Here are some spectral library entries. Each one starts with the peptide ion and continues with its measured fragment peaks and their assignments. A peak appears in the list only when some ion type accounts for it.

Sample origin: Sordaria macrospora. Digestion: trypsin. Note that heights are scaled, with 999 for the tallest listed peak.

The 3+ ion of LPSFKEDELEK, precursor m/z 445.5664
m_z=102.055; height=72; ann=imm(E),
m_z=120.081; height=88; ann=imm(F),
m_z=129.102; height=496; ann=y_1-18,
m_z=130.086; height=196; ann=y_1-17,
m_z=147.113; height=309; ann=y_1,
m_z=157.097; height=127; ann=internal PS-28,
m_z=167.081; height=43; ann=internal PS-18,
m_z=183.149; height=92; ann=a_2,
m_z=185.092; height=172; ann=internal PS,
m_z=207.112; height=224; ann=internal SF-28,
m_z=211.143; height=59; ann=b_2,
m_z=235.107; height=29; ann=internal SF,
m_z=243.133; height=48; ann=internal EL,
m_z=245.077; height=20; ann=internal ED,
m_z=258.145; height=130; ann=y_2-18,
m_z=276.152; height=128; ann=y_2,
m_z=314.148; height=74; ann=internal PSF-18,
m_z=332.159; height=47; ann=internal PSF,
m_z=374.119; height=23; ann=internal EDE,
m_z=389.238; height=108; ann=y_3,
m_z=407.871; height=563; ann=y_10^3,
m_z=460.253; height=25; ann=internal PSFK,
m_z=487.202; height=25; ann=internal EDEL,
m_z=492.242; height=38; ann=internal SFKE,
m_z=500.271; height=51; ann=y_4-18,
m_z=518.280; height=126; ann=y_4,
m_z=553.773; height=48; ann=y_9-18^2,
m_z=602.296; height=71; ann=y_10-18^2,
m_z=611.303; height=599; ann=y_10^2,
m_z=615.293; height=55; ann=y_5-18,
m_z=633.307; height=160; ann=y_5,
m_z=704.319; height=51; ann=internal PSFKED,
m_z=744.340; height=124; ann=y_6-18,
m_z=762.351; height=420; ann=y_6,
m_z=872.428; height=17; ann=y_7-18,
m_z=890.442; height=330; ann=y_7,
m_z=946.453; height=161; ann=b_8,
m_z=1037.514; height=360; ann=y_8,
m_z=1124.543; height=999; ann=y_9
How sure: 99%

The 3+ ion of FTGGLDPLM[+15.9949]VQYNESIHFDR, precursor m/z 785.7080
m_z=175.119; height=482; ann=y_1,
m_z=216.099; height=177; ann=internal TGG,
m_z=221.129; height=999; ann=a_2,
m_z=228.134; height=259; ann=internal GGL,
m_z=231.113; height=146; ann=b_2-18,
m_z=249.123; height=362; ann=b_2,
m_z=288.134; height=146; ann=b_3-18,
m_z=326.173; height=106; ann=internal LDP,
m_z=329.180; height=100; ann=internal TGGL,
m_z=343.161; height=231; ann=internal GGLD,
m_z=358.180; height=542; ann=internal PLM[+15.9949],
m_z=363.168; height=103; ann=b_4,
m_z=437.216; height=209; ann=y_3,
m_z=473.206; height=134; ann=internal DPLM[+15.9949],
m_z=574.272; height=800; ann=y_4,
m_z=591.276; height=137; ann=b_6,
m_z=774.388; height=534; ann=y_6,
m_z=903.441; height=108; ann=y_7,
m_z=1017.469; height=438; ann=y_8,
m_z=1180.530; height=483; ann=y_9,
m_z=1308.592; height=515; ann=y_10,
m_z=1407.655; height=186; ann=y_11
How sure: 99%

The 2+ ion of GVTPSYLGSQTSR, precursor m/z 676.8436
m_z=129.102; height=208; ann=a_2,
m_z=136.076; height=81; ann=imm(Y),
m_z=157.097; height=310; ann=b_2,
m_z=167.081; height=27; ann=internal PS-18,
m_z=171.113; height=50; ann=internal LG,
m_z=175.119; height=26; ann=y_1,
m_z=181.097; height=15; ann=internal TP-18,
m_z=185.092; height=142; ann=internal PS,
m_z=199.108; height=70; ann=internal TP,
m_z=223.108; height=18; ann=internal SY-28,
m_z=240.135; height=19; ann=b_3-18,
m_z=251.104; height=18; ann=internal SY,
m_z=258.145; height=138; ann=b_3,
m_z=262.150; height=28; ann=y_2,
m_z=268.128; height=20; ann=internal TPS-18,
m_z=286.140; height=18; ann=internal TPS,
m_z=330.145; height=123; ann=internal PSY-18,
m_z=348.155; height=160; ann=internal PSY,
m_z=363.198; height=36; ann=y_3,
m_z=374.702; height=12; ann=y_7^2,
m_z=421.209; height=14; ann=internal SYLG,
m_z=424.218; height=12; ann=b_5-18,
m_z=461.240; height=60; ann=internal PSYL,
m_z=490.746; height=17; ann=y_9-18^2,
m_z=491.253; height=40; ann=y_4,
m_z=539.271; height=57; ann=y_10-18^2,
m_z=548.275; height=446; ann=y_10^2,
m_z=578.291; height=125; ann=y_5,
m_z=587.287; height=18; ann=b_6-18,
m_z=589.793; height=68; ann=y_11-18^2,
m_z=598.798; height=108; ann=y_11^2,
m_z=635.311; height=937; ann=y_6,
m_z=748.394; height=608; ann=y_7,
m_z=911.456; height=435; ann=y_8,
m_z=980.471; height=18; ann=y_9-18,
m_z=998.489; height=533; ann=y_9,
m_z=1077.530; height=31; ann=y_10-18,
m_z=1095.540; height=999; ann=y_10,
m_z=1196.589; height=42; ann=y_11
How sure: 99%

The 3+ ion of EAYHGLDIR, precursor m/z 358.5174
m_z=84.045; height=259; ann=imm(E-18),
m_z=86.097; height=389; ann=imm(L/I),
m_z=88.040; height=33; ann=imm(D),
m_z=102.055; height=31; ann=a_1,
m_z=110.072; height=216; ann=imm(H),
m_z=136.075; height=234; ann=imm(Y),
m_z=158.092; height=44; ann=y_1-17,
m_z=173.092; height=21; ann=a_2,
m_z=175.119; height=276; ann=y_1,
m_z=183.076; height=113; ann=b_2-18,
m_z=195.088; height=41; ann=internal HG,
m_z=242.103; height=18; ann=b_4-18^2,
m_z=271.176; height=34; ann=y_2-17,
m_z=273.135; height=57; ann=internal YH-28,
m_z=288.202; height=999; ann=y_2,
m_z=301.129; height=227; ann=internal YH,
m_z=355.699; height=130; ann=y_6^2,
m_z=372.166; height=18; ann=internal AYH,
m_z=385.220; height=18; ann=y_3-18,
m_z=403.229; height=267; ann=y_3,
m_z=423.198; height=158; ann=internal HGLD,
m_z=437.232; height=32; ann=y_7^2,
m_z=472.748; height=13; ann=y_8^2,
m_z=483.198; height=112; ann=b_4-18,
m_z=516.314; height=28; ann=y_4,
m_z=540.220; height=237; ann=b_5-18,
m_z=555.322; height=26; ann=y_5-18,
m_z=573.337; height=289; ann=y_5,
m_z=653.299; height=25; ann=b_6-18,
m_z=710.389; height=49; ann=y_6
How sure: 99%

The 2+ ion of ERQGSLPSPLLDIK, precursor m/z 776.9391
m_z=129.102; height=142; ann=y_1-18,
m_z=130.086; height=105; ann=y_1-17,
m_z=147.112; height=236; ann=y_1,
m_z=183.149; height=26; ann=internal LP-28,
m_z=201.122; height=16; ann=internal SL,
m_z=211.144; height=36; ann=internal LP,
m_z=229.118; height=12; ann=internal LD,
m_z=242.185; height=49; ann=y_2-18,
m_z=260.196; height=429; ann=y_2,
m_z=269.124; height=29; ann=b_2-17,
m_z=286.151; height=38; ann=b_2,
m_z=324.227; height=15; ann=internal PLL,
m_z=375.223; height=136; ann=y_3,
m_z=414.208; height=15; ann=b_3,
m_z=419.213; height=20; ann=b_8-18^2,
m_z=439.254; height=189; ann=internal PLLD,
m_z=467.738; height=36; ann=b_9-18^2,
m_z=476.744; height=48; ann=b_9^2,
m_z=488.307; height=74; ann=y_4,
m_z=533.287; height=47; ann=b_10^2,
m_z=558.262; height=29; ann=b_5,
m_z=589.829; height=20; ann=b_11^2,
m_z=623.339; height=98; ann=internal PSPLLD,
m_z=638.337; height=24; ann=b_12-18^2,
m_z=643.352; height=60; ann=a_6,
m_z=647.344; height=66; ann=b_12^2,
m_z=653.333; height=34; ann=b_6-18,
m_z=671.346; height=252; ann=b_6,
m_z=698.446; height=104; ann=y_6,
m_z=703.888; height=16; ann=b_13^2,
m_z=712.416; height=88; ann=y_13^2,
m_z=767.931; height=230; ann=parent-18^2,
m_z=827.437; height=37; ann=a_8,
m_z=837.418; height=97; ann=b_8-18,
m_z=855.432; height=302; ann=b_8,
m_z=882.529; height=145; ann=y_8,
m_z=995.616; height=18; ann=y_9,
m_z=1037.569; height=73; ann=a_10,
m_z=1047.567; height=12; ann=b_10-18,
m_z=1065.565; height=200; ann=b_10,
m_z=1150.657; height=94; ann=a_11,
m_z=1178.652; height=147; ann=b_11,
m_z=1250.691; height=24; ann=y_12-17,
m_z=1267.725; height=16; ann=y_12,
m_z=1275.664; height=60; ann=b_12-18,
m_z=1293.674; height=999; ann=b_12,
m_z=1406.769; height=146; ann=b_13
How sure: 99%

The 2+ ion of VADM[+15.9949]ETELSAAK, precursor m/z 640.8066
m_z=102.055; height=97; ann=imm(E),
m_z=129.102; height=416; ann=y_1-18,
m_z=130.086; height=102; ann=y_1-17,
m_z=143.118; height=742; ann=a_2,
m_z=147.112; height=270; ann=y_1,
m_z=171.112; height=520; ann=b_2,
m_z=201.123; height=95; ann=y_2-17,
m_z=218.149; height=255; ann=y_2,
m_z=263.069; height=251; ann=internal DM[+15.9949],
m_z=277.086; height=107; ann=internal M[+15.9949]E,
m_z=286.139; height=294; ann=b_3,
m_z=289.187; height=234; ann=y_3,
m_z=334.106; height=99; ann=internal ADM[+15.9949],
m_z=376.219; height=450; ann=y_4,
m_z=392.111; height=74; ann=internal DM[+15.9949]E,
m_z=489.233; height=96; ann=y_9-18^2,
m_z=489.302; height=279; ann=y_5,
m_z=498.233; height=150; ann=y_9^2,
m_z=523.754; height=289; ann=y_10-64^2,
m_z=546.746; height=120; ann=y_10-18^2,
m_z=555.753; height=117; ann=y_10^2,
m_z=582.262; height=47; ann=y_11-18^2,
m_z=608.808; height=230; ann=parent-64^2,
m_z=618.345; height=460; ann=y_6,
m_z=631.799; height=85; ann=parent-18^2,
m_z=701.377; height=72; ann=y_7-18,
m_z=719.394; height=912; ann=y_7,
m_z=830.418; height=191; ann=y_8-18,
m_z=848.434; height=999; ann=y_8,
m_z=931.465; height=163; ann=y_9-64,
m_z=995.473; height=245; ann=y_9,
m_z=1046.500; height=386; ann=y_10-64,
m_z=1110.504; height=402; ann=y_10
How sure: 99%